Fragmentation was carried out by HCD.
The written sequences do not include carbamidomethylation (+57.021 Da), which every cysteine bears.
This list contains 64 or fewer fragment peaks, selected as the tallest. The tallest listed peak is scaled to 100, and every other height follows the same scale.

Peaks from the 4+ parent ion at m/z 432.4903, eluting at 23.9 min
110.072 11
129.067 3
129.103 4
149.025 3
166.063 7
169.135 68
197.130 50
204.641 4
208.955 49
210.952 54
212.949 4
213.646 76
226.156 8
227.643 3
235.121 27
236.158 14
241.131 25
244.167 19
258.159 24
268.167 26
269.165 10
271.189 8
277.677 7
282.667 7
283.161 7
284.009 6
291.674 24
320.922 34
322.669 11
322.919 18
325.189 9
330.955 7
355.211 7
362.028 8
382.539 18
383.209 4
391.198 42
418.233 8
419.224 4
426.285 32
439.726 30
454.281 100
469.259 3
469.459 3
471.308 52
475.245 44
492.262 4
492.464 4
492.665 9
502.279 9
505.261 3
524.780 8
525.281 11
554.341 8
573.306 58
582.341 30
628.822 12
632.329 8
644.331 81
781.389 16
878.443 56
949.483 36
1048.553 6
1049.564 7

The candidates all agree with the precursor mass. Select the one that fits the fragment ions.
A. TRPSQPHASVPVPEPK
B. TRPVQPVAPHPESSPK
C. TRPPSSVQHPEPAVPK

Answer: B

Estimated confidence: 0.99
Fragment ions: 244.17 is y2, 418.23 is y4, 644.33 is y6, 322.67 is y6++, 781.39 is y7, 391.20 is y7++, 878.44 is y8, 439.73 is y8++, 949.48 is y9, 475.25 is y9++, 1048.55 is y10, 524.78 is y10++, 573.31 is y11++, 382.54 is y11+++, 258.16 is b2, 355.21 is b3, 454.28 is b4, 227.64 is b4++, 582.34 is b5, 291.67 is b5++, 129.10 is y1-H2O, 226.16 is y2-H2O, 628.82 is y12-NH3++, 241.13 is b2-NH3, 282.67 is b5-H2O++, 283.16 is b5-NH3++, 426.29 is a4, 169.14 is internal PV-CO, 197.13 is internal PV, 235.12 is internal PH, 268.17 is internal PVA, 325.19 is internal PVQ, 502.28 is internal PVAPH, 110.07 is imm. H, 1049.56 is y10 isotope